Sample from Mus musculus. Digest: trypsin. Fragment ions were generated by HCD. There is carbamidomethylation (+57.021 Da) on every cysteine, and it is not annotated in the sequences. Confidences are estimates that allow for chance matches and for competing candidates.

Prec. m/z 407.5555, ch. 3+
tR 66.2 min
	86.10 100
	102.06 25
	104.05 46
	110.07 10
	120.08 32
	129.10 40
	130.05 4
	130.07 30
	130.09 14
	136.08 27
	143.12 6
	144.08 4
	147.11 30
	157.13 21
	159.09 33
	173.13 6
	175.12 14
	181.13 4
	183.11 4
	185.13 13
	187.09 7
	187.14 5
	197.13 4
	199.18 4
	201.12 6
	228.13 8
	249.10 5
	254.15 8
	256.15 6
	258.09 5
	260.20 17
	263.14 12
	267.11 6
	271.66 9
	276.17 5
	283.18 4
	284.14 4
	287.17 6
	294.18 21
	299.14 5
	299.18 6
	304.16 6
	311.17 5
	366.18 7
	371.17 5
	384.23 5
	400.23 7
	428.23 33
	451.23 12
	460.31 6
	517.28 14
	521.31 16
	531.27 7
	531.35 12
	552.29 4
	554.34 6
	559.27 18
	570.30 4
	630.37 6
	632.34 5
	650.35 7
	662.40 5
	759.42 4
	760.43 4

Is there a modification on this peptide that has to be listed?
No, nothing to report.

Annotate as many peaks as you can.
86.10 → L/I immonium
102.06 → E immonium
104.05 → M immonium
129.10 → y1-H2O
130.09 → y1-NH3
147.11 → y1
187.14 → y3(2+)
260.20 → y2
299.18 → b3
400.23 → a4
428.23 → b4
460.31 → y4
531.27 → a5
531.35 → y5
559.27 → b5

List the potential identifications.
RAAEMMASLLK
Estimated confidence: 99%

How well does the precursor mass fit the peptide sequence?
The m/z should be 407.5545 in theory, so the error is +2.4 ppm.